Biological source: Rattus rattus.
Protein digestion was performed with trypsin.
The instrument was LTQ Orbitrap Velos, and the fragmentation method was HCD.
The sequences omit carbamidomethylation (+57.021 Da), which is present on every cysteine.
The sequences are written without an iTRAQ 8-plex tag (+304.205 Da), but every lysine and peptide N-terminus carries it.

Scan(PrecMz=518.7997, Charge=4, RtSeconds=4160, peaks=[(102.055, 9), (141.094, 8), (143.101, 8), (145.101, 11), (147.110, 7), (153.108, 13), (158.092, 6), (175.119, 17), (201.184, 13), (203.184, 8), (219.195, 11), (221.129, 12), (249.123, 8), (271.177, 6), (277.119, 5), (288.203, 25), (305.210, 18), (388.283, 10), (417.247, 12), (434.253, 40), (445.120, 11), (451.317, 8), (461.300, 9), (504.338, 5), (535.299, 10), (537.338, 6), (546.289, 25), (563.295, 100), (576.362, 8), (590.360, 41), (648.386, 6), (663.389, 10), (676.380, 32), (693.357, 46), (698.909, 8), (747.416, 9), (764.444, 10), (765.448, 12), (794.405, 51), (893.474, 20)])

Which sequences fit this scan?
EEIAKVTFEELR
Match confidence: almost certain, 99%

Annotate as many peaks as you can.
563.295 -> b2; 794.405 -> y6; 693.357 -> y5; 590.360 -> b5²⁺; 434.253 -> b1; 676.380 -> b3; 288.203 -> y2; 546.289 -> y4; 893.474 -> y7; 305.210 -> whole tag; 175.119 -> y1; 417.247 -> y3; 221.129 -> internal TF-CO; 663.389 -> y8²⁺; 535.299 -> a2; 747.416 -> b4; 102.055 -> immonium E; 698.909 -> y9²⁺; 249.123 -> internal TF; 158.092 -> y1-NH3; 271.177 -> y2-NH3; 648.386 -> a3; 504.338 -> internal AK; 277.119 -> internal FE

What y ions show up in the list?
y1, y2, y3, y4, y5, y6, y7, y8 and y9.

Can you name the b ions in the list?
b1, b2, b3, b4 and b5.